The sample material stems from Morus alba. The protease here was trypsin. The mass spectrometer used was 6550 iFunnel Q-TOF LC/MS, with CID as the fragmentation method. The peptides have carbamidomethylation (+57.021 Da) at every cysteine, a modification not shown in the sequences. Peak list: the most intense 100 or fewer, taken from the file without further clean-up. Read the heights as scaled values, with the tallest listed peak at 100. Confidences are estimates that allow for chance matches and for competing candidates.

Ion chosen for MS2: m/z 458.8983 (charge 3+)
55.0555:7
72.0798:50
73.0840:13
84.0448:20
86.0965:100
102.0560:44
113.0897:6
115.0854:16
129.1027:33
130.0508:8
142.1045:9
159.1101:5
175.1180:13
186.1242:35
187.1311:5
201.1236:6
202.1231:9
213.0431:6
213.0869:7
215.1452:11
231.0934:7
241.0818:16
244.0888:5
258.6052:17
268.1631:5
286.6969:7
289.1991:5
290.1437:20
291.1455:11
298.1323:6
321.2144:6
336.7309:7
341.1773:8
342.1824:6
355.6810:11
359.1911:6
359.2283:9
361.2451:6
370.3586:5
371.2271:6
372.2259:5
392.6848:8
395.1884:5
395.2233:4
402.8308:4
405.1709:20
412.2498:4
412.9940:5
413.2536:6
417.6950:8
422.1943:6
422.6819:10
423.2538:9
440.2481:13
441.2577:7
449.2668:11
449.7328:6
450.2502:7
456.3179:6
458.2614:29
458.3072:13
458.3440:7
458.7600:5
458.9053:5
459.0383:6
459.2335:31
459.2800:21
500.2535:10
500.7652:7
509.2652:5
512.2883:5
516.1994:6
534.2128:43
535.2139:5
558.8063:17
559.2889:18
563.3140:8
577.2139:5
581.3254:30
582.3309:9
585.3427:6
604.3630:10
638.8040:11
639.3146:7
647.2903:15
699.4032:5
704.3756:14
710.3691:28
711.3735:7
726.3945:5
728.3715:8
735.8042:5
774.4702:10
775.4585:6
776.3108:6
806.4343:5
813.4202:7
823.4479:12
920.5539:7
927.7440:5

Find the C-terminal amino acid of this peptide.
Residue: arginine (R).

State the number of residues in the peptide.
11 residues.

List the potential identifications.
EEVKIEIEDDR, near certain, 99%

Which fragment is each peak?
175.1180: y_1
290.1437: y_2
405.1709: y_3
534.2128: y_4
647.2903: y_5
509.2652: y_8(2+)
558.8063: y_9(2+)
728.3715: b_6
516.1994: y_4-H2O
258.6052: y_4-H2O(2+)
500.2535: y_8-H2O(2+)
241.0818: b_2-H2O
581.3254: b_5-H2O
710.3691: b_6-H2O
355.6810: b_6-H2O(2+)
823.4479: b_7-H2O
102.0560: a_1
231.0934: a_2
371.2271: internal-KIE
72.0798: imm(V)
84.0448: imm(E-H2O)
86.0965: imm(L/I)
535.2139: y_4 13C
582.3309: b_5-H2O 13C
711.3735: b_6-H2O 13C